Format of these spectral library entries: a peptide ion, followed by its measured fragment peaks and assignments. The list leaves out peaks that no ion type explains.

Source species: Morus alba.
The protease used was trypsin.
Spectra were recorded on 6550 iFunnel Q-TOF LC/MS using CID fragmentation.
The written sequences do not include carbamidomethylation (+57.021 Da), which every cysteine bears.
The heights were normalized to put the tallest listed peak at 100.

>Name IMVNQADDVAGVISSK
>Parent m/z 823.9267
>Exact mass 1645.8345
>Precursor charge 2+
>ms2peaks
{321.177, 100} y3
{434.260, 85} y4
{234.141, 78} y2
{245.130, 65} b2
{72.080, 61} Imm-V
{990.506, 49} y10
{86.094, 42} Imm-L/I
{661.391, 42} y7
{652.318, 36} y13²⁺
{701.853, 32} y14²⁺
{1061.528, 29} y11
{657.328, 28} b6
{643.821, 28} y13-NH3²⁺
{590.356, 28} y6
{129.102, 26} y1-H2O
{986.468, 24} b9
{1303.653, 24} y13
//
Reliability: confident, 99%